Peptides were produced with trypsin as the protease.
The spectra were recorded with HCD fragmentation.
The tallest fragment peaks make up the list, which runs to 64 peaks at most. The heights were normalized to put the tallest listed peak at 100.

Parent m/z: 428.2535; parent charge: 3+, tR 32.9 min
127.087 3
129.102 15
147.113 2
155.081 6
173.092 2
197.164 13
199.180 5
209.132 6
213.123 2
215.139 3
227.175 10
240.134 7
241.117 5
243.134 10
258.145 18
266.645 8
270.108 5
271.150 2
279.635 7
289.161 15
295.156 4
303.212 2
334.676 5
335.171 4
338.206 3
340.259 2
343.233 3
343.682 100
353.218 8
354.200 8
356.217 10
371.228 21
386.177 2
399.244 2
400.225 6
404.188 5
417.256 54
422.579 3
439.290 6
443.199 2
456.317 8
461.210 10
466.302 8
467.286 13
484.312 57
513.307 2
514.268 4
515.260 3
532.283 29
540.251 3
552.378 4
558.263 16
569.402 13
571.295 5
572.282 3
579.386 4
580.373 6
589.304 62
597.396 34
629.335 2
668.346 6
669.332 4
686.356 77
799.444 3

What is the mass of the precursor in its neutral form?
Subtract 1.00728 from the m/z and multiply the result by 3: 1281.739 Da.

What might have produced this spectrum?
#1 KELLLPGN(deam)NRK (99%)

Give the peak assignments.
127.087 (internal PG-28), 129.102 (y1-18), 147.113 (y1), 155.081 (internal PG), 199.180 (internal LL-28), 209.132 (y3^2), 215.139 (internal EL-28), 227.175 (internal LL), 240.134 (b2-18), 241.117 (b2-17), 243.134 (internal EL), 258.145 (b2), 266.645 (y4^2), 270.108 (internal PGN(deam)), 271.150 (internal NR), 295.156 (y5^2), 303.212 (y2), 335.171 (y6-17^2), 338.206 (internal ELL-18), 340.259 (internal LLL), 343.233 (a3), 343.682 (y6^2), 353.218 (b3-18), 354.200 (b3-17), 356.217 (internal ELL), 371.228 (b3), 386.177 (internal N(deam)NR), 399.244 (y3-18), 400.225 (y7^2), 417.256 (y3), 422.579 (prec-17^3), 443.199 (internal GN(deam)NR), 456.317 (a4), 466.302 (b4-18), 467.286 (b4-17), 484.312 (b4), 513.307 (y9^2), 515.260 (y4-17), 532.283 (y4), 540.251 (internal PGN(deam)NR), 569.402 (a5), 572.282 (y5-17), 579.386 (b5-18), 580.373 (b5-17), 589.304 (y5), 597.396 (b5), 669.332 (y6-17), 686.356 (y6), 799.444 (y7)